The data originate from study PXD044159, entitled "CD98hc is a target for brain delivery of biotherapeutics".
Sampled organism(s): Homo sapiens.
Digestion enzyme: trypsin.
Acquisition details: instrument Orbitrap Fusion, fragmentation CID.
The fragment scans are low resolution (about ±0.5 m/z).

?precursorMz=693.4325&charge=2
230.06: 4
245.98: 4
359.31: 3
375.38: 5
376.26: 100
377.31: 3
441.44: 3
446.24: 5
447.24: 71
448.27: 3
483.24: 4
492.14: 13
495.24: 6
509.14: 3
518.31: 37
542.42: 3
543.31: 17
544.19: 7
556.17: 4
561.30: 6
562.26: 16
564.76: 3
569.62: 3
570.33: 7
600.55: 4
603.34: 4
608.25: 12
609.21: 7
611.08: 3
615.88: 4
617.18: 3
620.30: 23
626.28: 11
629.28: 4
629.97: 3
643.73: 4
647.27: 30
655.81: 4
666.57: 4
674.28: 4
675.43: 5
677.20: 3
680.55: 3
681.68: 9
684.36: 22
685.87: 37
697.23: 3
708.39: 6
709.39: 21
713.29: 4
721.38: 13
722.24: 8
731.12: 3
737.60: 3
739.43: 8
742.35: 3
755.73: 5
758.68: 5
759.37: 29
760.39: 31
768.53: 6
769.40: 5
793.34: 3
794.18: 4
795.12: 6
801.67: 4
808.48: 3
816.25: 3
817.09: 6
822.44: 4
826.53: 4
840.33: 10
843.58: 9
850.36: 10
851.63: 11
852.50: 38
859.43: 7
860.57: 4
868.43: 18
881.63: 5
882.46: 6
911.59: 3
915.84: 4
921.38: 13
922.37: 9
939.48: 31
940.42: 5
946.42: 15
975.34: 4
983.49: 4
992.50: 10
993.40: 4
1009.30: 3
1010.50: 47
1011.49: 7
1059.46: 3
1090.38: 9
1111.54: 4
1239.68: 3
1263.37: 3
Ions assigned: 376.26 [y1 +K[TMT6plex]] | 447.24 [y2 +A] | 518.31 [y3 +A] | 647.27 [y4 +E] | 760.39 [y5 +L] | 859.43 [y6 +V] | 946.42 [y7 +S] | 626.28 [b6] | 739.43 [b7 +L] | 868.43 [b8 +E] | 939.48 [b9 +A] | 1010.50 [b10 +A] | 629.28 [y4-18] | 742.35 [y5-18] | 509.14 [b5-18] | 608.25 [b6-18] | 721.38 [b7-18] | 850.36 [b8-18] | 921.38 [b9-18] | 992.50 [b10-18] | 684.36 [p-18^2] | 377.31 [y1 iso1] | 448.27 [y2 iso1] | 722.24 [b7-18 iso1] | 860.57 [y6 iso1] | 922.37 [b9-18 iso1] | 940.42 [b9 iso1] | 1011.49 [b10 iso1]
Peptide matches: {"VNLLSVLEAAK[TMT6plex]": "99%"}
Modifications: a TMT 6/10/11-plex tag on K11; Chemical formula: C60[13C]4H113N14[15N]O18; Precursor error: +0.9 ppm; Bonds covered: 7 of 10; Organism: Homo sapiens